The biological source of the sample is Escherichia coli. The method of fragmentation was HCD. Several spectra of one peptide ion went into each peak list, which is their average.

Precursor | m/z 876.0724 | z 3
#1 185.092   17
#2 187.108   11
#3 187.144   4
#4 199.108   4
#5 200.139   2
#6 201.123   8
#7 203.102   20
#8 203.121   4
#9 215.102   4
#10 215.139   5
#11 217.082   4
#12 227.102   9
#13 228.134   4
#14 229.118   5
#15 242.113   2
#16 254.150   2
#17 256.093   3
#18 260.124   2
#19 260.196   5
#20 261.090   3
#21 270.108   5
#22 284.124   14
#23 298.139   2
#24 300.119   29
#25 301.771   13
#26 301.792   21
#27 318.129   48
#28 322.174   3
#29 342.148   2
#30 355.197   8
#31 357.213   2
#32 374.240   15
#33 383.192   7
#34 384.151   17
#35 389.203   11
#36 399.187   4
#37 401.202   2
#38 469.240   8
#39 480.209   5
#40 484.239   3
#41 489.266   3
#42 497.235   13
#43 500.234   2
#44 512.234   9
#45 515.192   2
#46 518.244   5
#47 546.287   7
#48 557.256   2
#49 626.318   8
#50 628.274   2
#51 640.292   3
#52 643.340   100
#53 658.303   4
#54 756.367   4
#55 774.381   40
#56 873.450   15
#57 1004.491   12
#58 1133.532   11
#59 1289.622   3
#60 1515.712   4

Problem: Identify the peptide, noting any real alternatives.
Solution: {"TTDVTGT[Phospho]IELPEGVEMVMPGDNIK": 0.90, "TTDVT[Phospho]GTIELPEGVEMVMPGDNIK": 0.10}
Positional isomers that this scan does not fully resolve.

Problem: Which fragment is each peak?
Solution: b2-H2O at 185.092 | DV-CO internal at 187.108 | PE-CO internal at 199.108 | NI-CO internal at 200.139 | VT internal at 201.123 | b2 at 203.102 | DV internal at 215.102 | TD internal at 217.082 | PE internal at 227.102 | NI internal at 228.134 | VE internal at 229.118 | y2 at 260.196 | EM internal at 261.090 | PGD internal at 270.108 | PEG internal at 284.124 | b3-H2O at 300.119 | b3 at 318.129 | y6 2+ at 322.174 | y3-NH3 at 357.213 | y3 at 374.240 | PEGV internal at 383.192 | PGDN internal at 384.151 | b4-H2O at 399.187 | y4 at 489.266 | PGDNI internal at 497.235 | b5-H2O at 500.234 | PEGVE internal at 512.234 | b5 at 518.244 | y5 at 546.287 | b6-H2O at 557.256 | y6-NH3 at 626.318 | y6 at 643.340 | b7-H3PO4 at 658.303 | y7-H2O at 756.367 | y7 at 774.381 | y8 at 873.450 | y9 at 1004.491 | y10 at 1133.532 | y12 at 1289.622 | y14 at 1515.712

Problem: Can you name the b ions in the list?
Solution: b2, b3 and b5.